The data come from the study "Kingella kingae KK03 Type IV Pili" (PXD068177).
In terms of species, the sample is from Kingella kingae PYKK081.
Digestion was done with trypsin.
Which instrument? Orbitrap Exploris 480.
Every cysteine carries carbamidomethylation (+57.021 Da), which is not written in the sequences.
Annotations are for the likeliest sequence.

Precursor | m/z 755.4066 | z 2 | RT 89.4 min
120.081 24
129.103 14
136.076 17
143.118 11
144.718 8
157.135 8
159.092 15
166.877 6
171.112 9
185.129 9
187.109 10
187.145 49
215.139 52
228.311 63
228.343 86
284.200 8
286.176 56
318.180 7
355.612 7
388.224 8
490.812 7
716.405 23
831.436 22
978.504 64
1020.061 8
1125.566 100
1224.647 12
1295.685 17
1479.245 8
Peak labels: {"y7": 716.405, "y8 +D": 831.436, "y9 +F": 978.504, "y10 +F": 1125.566, "y11 +V": 1224.647, "y12 +A": 1295.685, "b2 +TL": 215.139, "b3 +A": 286.176, "a2": 187.145, "internal AV-CO": 143.118, "internal LA-CO": 157.135, "internal AV": 171.112, "internal LA": 185.129, "internal VS": 187.109, "internal AVF": 318.180, "imm F": 120.081}
Putative IDs:
#1 TLAVFFDANGLVSR (confidence 90%)
Mods: none; Chemical formula: C69H108N18O20; Precursor mass error: -0.1 ppm; Share of listed intensity explained: 65%; Backbone bonds with an ion: 6 of 13; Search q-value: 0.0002; From protein: Outer membrane protein assembly factor BamE (smpA, A0AAX2J703); Protein positions: 90-103; Protein's organism: Kingella kingae; Measured neutral mass: 1508.799 Da